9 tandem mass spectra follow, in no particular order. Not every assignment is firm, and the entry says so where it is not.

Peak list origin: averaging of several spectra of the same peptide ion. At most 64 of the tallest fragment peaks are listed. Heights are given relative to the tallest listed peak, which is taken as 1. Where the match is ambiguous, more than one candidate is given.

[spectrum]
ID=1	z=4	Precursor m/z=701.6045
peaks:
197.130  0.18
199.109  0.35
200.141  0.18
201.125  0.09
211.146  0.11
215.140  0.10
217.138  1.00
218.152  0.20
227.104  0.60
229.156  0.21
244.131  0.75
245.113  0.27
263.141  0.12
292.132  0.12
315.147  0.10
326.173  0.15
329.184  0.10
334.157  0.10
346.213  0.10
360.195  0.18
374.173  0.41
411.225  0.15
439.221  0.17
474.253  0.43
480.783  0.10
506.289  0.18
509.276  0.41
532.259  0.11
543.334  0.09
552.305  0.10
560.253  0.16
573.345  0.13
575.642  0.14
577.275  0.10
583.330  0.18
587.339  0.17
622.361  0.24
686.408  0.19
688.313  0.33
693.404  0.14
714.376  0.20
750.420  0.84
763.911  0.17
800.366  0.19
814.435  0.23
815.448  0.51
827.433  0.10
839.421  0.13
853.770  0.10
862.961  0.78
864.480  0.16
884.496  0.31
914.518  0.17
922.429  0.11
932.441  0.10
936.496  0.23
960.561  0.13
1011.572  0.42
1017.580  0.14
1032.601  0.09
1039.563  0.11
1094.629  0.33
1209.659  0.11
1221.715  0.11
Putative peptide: LMPEFWQFPTVSMGLGPIGAIYQAK and a sodium ion in place of a proton (+21.982 Da), position not fixed by the fragments (confidence 90%)
Protein's organism: Escherichia coli
Peaks accounted for:
y10: 1039.563
y12: 1209.659
y14²⁺: 714.376
y15²⁺: 763.911
y16²⁺: 814.435
y17²⁺: 862.961
y18²⁺: 936.496
b7: 932.441
a2: 217.138

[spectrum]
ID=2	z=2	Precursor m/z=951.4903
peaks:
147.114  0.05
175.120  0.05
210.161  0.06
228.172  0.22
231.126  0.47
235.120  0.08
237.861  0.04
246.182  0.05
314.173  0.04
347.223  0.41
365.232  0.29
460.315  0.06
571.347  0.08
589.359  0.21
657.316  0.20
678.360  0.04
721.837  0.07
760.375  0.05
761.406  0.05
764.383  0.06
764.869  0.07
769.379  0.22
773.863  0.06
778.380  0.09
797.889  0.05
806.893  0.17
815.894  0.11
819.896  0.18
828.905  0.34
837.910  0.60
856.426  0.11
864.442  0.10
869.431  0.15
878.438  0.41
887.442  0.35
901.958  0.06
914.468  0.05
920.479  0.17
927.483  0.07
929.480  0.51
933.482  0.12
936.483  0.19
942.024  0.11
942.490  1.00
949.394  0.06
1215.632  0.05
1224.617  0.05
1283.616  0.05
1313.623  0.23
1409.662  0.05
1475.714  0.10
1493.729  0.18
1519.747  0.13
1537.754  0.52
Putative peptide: VKHPSEIVNVGDEITVK with a potassium ion in place of a proton (+37.956 Da) (unlocalised) (confidence 99%)
Protein's organism: Escherichia coli
Peaks accounted for:
y1: 147.114
y2: 246.182
y3: 347.223
y4: 460.315
y5: 589.359
y11: 1224.617
y14: 1537.754
y14²⁺: 769.379
y15²⁺: 837.910
y16²⁺: 901.958
b2: 228.172
b3: 365.232
b6: 678.360
b12: 1313.623
b12²⁺: 657.316
b13²⁺: 721.837
b14²⁺: 778.380
b15²⁺: 828.905
b16²⁺: 878.438
y5-H2O: 571.347
y14-H2O: 1519.747
y14-H2O²⁺: 760.375
b2-H2O: 210.161
b15-H2O²⁺: 819.896
b16-H2O²⁺: 869.431
parent-H2O²⁺: 942.490
internal HP: 235.120

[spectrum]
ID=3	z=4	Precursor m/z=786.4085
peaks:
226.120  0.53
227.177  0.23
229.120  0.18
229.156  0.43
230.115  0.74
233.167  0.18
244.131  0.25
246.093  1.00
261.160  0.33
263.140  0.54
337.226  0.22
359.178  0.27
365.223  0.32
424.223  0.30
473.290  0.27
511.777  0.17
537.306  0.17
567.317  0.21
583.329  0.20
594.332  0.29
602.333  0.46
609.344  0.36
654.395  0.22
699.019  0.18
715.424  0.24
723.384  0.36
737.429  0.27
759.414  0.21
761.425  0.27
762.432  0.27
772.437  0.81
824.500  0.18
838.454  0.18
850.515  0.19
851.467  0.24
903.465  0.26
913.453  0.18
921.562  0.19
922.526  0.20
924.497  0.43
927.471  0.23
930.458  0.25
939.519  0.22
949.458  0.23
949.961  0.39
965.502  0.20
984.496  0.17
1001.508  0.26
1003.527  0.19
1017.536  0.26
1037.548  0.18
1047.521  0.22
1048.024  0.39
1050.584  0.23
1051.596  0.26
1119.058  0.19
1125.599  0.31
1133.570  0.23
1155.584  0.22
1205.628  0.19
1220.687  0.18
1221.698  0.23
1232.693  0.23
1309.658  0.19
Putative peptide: MNLTELKNTPVSELIT[+42.0106]LGENMGLENLAR (confidence 90%)
Modifications: acetylation on T16; Calculated monoisotopic mass: 3141.6050 Da; Protein's organism: Escherichia coli
Peaks accounted for:
y4: 473.290
y5: 602.333
y6: 715.424
y7: 772.437
y8: 903.465
y9: 1017.536
b2: 246.093
b3: 359.178
b8-NH3: 927.471
b22-H2O²⁺: 1205.628

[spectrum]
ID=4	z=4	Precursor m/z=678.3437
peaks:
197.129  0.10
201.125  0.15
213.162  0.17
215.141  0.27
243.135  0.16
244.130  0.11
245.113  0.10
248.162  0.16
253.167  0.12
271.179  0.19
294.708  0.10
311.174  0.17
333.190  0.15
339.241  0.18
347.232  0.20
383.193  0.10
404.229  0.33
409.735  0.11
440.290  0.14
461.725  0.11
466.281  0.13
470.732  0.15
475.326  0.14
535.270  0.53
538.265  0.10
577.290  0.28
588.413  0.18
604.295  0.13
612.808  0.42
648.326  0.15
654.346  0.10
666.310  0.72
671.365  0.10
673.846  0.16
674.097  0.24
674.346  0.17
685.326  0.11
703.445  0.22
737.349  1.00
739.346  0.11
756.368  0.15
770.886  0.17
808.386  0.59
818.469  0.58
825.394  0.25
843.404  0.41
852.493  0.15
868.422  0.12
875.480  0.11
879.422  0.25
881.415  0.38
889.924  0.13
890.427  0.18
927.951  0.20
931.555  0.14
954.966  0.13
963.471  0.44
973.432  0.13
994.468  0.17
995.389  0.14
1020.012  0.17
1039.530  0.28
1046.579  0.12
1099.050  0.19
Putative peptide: K[+43.9898]VLESAIANAEHNDGADIDDLKVTK (confidence 99%)
Modifications: carboxylation on K1; Calculated monoisotopic mass: 2709.3457 Da; Protein's organism: Escherichia coli
Peaks accounted for:
y2: 248.162
y3: 347.232
y4: 475.326
y5: 588.413
y5²⁺: 294.708
y6: 703.445
y7: 818.469
y7²⁺: 409.735
y8: 931.555
y8²⁺: 466.281
y9: 1046.579
y14²⁺: 770.886
y17²⁺: 927.951
y18²⁺: 963.471
y19²⁺: 1020.012
y21²⁺: 1099.050
b12²⁺: 654.346
b17²⁺: 890.427
y18-NH3²⁺: 954.966
b11-NH3²⁺: 577.290
b17-H2O²⁺: 881.415
parent-H2O⁴⁺: 673.846
parent-NH3⁴⁺: 674.097
parent-NH3⁴⁺ M+1: 674.346

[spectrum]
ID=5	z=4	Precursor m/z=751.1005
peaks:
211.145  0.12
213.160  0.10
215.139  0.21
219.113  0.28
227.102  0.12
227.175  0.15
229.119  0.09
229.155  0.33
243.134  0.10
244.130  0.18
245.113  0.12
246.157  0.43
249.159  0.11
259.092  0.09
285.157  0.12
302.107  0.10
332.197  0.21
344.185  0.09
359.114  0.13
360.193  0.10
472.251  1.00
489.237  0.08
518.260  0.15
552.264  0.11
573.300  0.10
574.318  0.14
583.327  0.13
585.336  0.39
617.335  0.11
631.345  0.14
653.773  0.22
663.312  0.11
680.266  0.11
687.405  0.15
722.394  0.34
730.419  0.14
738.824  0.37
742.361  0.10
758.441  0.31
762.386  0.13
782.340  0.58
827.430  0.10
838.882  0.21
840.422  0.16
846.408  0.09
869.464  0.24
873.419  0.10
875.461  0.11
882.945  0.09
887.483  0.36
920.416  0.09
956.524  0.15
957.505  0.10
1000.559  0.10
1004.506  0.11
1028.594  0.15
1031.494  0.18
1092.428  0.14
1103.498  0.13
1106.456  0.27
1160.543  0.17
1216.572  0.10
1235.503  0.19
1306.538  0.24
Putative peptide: FAIIDAVNGEEY[+79.9663]LSGLAEC[+57.0215]FHLPEAR (confidence 85%) or FAIIDAVNGEEYLS[+79.9663]GLAEC[+57.0215]FHLPEAR (confidence 5%)
The peaks do not settle the modification site.
Modifications: phosphorylation on Y12 and carbamidomethylation on C19; Calculated monoisotopic mass: 3000.3729 Da; Protein's organism: Escherichia coli
Peaks accounted for, assuming the first:
y2: 246.157
y4: 472.251
y5: 585.336
y6: 722.394
y7: 869.464
b2: 219.113
b3: 332.197
b6: 631.345
b7: 730.419
b8-NH3: 827.430
internal AVN: 285.157

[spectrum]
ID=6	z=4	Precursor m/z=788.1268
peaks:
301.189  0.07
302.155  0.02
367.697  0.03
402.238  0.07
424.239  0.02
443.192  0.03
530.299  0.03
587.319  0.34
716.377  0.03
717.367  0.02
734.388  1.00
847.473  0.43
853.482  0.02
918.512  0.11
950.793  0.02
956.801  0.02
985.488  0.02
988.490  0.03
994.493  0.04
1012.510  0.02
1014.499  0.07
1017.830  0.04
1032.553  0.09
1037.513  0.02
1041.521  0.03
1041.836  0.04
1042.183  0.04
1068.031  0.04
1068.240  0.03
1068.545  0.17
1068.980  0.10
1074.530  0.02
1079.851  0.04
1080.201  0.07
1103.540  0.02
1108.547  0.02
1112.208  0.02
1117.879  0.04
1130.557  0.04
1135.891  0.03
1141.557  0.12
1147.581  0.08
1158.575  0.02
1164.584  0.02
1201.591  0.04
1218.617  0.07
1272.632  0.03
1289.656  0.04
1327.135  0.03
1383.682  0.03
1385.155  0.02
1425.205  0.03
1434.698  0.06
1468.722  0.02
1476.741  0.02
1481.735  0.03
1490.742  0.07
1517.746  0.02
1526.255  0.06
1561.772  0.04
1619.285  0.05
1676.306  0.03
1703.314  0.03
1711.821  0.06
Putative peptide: YSIGGGHVLHM[+15.9949]M[+15.9949]CDLTIAADNAIFGQTGPK (confidence 75%)
Peaks accounted for:
y3: 301.189
y4: 402.238
y5: 530.299
y6: 587.319
y7: 734.388
y7²⁺: 367.697
y8: 847.473
y8²⁺: 424.239
y9: 918.512
y10: 1032.553
y11: 1147.581
y12: 1218.617
y13: 1289.656
y7-H2O: 716.377
y7-NH3: 717.367
y11-NH3: 1130.557
y12-NH3: 1201.591
y13-NH3: 1272.632
y27-NH3²⁺: 1385.155

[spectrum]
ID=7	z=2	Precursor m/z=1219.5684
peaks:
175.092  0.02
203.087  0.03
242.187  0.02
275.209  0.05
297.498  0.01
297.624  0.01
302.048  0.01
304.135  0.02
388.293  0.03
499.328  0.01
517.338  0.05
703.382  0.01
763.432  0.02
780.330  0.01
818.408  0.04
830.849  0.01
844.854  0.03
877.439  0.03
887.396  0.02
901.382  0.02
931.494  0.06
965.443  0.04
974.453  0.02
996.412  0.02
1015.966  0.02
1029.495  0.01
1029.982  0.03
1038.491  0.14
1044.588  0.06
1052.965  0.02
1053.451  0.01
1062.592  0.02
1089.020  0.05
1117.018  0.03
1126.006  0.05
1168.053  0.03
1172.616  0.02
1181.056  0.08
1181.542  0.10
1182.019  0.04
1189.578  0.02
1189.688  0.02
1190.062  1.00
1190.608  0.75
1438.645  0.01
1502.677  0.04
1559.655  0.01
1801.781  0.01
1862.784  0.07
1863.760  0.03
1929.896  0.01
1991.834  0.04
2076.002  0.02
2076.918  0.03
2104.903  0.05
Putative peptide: AMTPGCTVQAC[+57.0215]GLRDNMDELKK (confidence 90%)
Modifications: carbamidomethylation on C11; Calculated monoisotopic mass: 2437.1222 Da; Protein's organism: Escherichia coli
Peaks accounted for:
y2: 275.209
y3: 388.293
y4: 517.338
y7: 877.439
b2: 203.087
b3: 304.135
y4-H2O: 499.328
y8-H2O: 974.453
a2: 175.092

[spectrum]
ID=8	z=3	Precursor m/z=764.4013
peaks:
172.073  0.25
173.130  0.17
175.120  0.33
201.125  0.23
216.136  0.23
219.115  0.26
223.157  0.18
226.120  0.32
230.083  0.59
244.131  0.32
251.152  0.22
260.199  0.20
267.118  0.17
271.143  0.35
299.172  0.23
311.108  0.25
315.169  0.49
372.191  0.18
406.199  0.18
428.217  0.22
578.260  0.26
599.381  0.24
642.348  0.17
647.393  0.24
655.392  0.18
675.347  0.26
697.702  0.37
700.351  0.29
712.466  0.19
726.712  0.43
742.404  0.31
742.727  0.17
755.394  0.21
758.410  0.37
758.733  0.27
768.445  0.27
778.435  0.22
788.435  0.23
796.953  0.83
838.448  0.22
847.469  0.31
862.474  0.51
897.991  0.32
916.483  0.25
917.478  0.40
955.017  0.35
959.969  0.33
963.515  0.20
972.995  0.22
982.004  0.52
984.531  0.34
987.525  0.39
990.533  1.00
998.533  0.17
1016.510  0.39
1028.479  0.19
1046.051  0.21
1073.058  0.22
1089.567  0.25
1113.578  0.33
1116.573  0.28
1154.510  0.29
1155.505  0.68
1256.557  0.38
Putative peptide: LSKEYDHIKDVNDLPELLK + a sodium ion in place of a proton (+21.982 Da) (site open) (confidence 99%)
Protein's organism: Escherichia coli
Peaks accounted for:
y2: 260.199
y5: 599.381
y6: 712.466
y13²⁺: 778.435
y15²⁺: 917.478
y16²⁺: 982.004
y17²⁺: 1046.051
y17³⁺: 697.702
y18²⁺: 1089.567
y18³⁺: 726.712
b2: 201.125
b16²⁺: 959.969
b17²⁺: 1016.510
b18²⁺: 1073.058
y16-H2O²⁺: 972.995
a2: 173.130
parent-H2O³⁺: 758.410
parent-NH3³⁺: 758.733

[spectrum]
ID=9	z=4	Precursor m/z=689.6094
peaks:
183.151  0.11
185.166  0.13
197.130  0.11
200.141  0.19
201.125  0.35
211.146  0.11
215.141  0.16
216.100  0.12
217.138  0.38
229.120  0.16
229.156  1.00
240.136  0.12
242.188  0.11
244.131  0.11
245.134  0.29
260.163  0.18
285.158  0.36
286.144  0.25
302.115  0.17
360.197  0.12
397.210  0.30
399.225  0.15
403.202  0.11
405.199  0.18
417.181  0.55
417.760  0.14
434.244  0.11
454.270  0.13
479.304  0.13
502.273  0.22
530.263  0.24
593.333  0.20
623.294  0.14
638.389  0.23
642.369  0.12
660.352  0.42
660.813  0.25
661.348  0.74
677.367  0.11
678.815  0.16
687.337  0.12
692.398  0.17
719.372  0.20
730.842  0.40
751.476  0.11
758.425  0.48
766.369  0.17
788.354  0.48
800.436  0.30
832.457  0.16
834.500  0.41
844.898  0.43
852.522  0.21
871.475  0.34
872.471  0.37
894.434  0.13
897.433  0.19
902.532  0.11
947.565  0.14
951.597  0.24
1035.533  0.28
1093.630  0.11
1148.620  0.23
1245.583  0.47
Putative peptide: KIPGLELTVLDSQC[+57.0215]C[+57.0215]GIAGTYGFKK (confidence 90%)
Modifications: carbamidomethylation on C14 and carbamidomethylation on C15; Calculated monoisotopic mass: 2754.4085 Da
Peaks accounted for:
y4: 479.304
y5: 642.369
y7: 800.436
y8: 871.475
b2: 242.188
b6: 638.389
b7: 751.476
b8: 852.522
b9: 951.597
b8-H2O: 834.500
b8-H2O²⁺: 417.760
y8 M+1: 872.471

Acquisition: The origin of the sample is Escherichia coli. The method of fragmentation was HCD.